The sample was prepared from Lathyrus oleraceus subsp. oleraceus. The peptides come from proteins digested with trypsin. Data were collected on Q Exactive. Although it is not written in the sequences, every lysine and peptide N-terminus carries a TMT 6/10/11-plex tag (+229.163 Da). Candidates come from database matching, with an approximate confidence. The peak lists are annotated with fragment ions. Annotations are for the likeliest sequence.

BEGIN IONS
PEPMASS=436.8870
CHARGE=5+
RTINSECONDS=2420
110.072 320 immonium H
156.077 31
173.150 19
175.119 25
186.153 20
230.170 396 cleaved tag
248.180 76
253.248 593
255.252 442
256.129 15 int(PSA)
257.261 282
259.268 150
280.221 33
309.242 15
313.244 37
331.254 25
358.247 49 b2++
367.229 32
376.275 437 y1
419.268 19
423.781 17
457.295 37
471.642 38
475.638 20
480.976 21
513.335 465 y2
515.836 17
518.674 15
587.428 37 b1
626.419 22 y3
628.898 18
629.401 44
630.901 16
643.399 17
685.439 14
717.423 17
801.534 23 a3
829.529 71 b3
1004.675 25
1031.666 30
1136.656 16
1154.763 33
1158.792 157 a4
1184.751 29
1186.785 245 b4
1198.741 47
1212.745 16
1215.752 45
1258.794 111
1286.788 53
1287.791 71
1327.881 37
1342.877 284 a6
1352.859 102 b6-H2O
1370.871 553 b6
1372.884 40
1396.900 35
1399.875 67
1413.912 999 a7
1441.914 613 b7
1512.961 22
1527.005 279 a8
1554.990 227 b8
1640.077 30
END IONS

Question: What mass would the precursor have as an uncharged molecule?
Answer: 2179.399 Da, calculated as (m/z − 1.00728) × 5.

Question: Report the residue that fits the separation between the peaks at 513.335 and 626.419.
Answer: The residue mass of leucine or isoleucine (L/I) is 113.084, which matches the gap of 113.084.

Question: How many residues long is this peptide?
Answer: 11 residues.

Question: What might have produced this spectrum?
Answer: {"KQNKPSALLHK": 0.99}

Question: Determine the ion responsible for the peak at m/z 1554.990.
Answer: The ion b8 accounts for m/z 1554.990: the first 8 residues (KQNKPSAL), charge 1+.

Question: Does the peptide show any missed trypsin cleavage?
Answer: 1; cleavage was missed after K1.